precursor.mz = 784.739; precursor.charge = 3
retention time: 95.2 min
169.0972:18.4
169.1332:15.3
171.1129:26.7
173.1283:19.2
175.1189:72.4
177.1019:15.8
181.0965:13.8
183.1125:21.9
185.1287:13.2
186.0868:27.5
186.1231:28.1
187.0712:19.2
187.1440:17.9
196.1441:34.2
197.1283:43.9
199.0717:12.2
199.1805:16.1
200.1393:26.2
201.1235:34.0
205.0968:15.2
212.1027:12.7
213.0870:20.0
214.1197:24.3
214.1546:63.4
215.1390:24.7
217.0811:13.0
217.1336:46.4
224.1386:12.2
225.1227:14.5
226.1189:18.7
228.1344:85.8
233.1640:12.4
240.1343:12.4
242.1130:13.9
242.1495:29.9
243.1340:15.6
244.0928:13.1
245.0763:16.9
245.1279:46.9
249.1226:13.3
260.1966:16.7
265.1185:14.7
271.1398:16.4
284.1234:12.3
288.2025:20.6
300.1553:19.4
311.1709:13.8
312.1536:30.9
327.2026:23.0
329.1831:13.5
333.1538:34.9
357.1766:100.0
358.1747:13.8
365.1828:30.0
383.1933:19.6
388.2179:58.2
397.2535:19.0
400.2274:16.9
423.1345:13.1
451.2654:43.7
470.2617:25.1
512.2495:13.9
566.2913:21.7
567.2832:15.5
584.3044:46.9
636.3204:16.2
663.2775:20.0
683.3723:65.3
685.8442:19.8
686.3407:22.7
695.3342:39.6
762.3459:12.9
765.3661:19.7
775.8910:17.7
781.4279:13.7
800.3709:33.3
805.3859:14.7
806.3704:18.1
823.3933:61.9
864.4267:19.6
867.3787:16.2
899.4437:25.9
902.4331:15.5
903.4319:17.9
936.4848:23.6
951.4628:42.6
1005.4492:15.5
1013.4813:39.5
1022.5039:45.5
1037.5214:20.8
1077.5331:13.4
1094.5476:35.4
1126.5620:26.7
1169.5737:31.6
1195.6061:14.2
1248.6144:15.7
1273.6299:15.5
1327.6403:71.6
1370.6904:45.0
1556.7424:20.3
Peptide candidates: {"[Carbamidomethyl]-LGEINVIGEPFLNVNC[Carbamidomethyl]EHIK": 0.90}
PTMs: carbamidomethylation on the N-terminus and carbamidomethylation on C16
Bonds covered: 15 of 19
Protein match: DNA replication licensing factor MCM4 (MCM4, P33991)
Location: 197-216
Taxon: Homo sapiens
Stretches of unproven order: G8-E9, N15-E17, I19-K20
Fragment matches: 171.1129 -> b1, 200.1393 -> a2, 228.1344 -> b2, 260.1966 -> y2, 284.1234 -> internal-GEP, 300.1553 -> internal-GEI, 327.2026 -> internal-INV, 329.1831 -> a3, 357.1766 -> b3, 397.2535 -> y3, 470.2617 -> b4, 566.2913 -> b5-H2O, 567.2832 -> b5-NH3, 584.3044 -> b5, 683.3723 -> b6, 685.8442 -> y11(2+), 686.3407 -> y11(2+) M+1, 800.3709 -> y6, 899.4437 -> y7, 1013.4813 -> y8, 1094.5476 -> b19-H2O(2+), 1126.5620 -> y9, 1273.6299 -> y10, 1370.6904 -> y11, 1556.7424 -> y13

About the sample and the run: Sample organism: Homo sapiens. Protease used: trypsin. The fragmentation method was HCD, and the measurements were made on Q Exactive.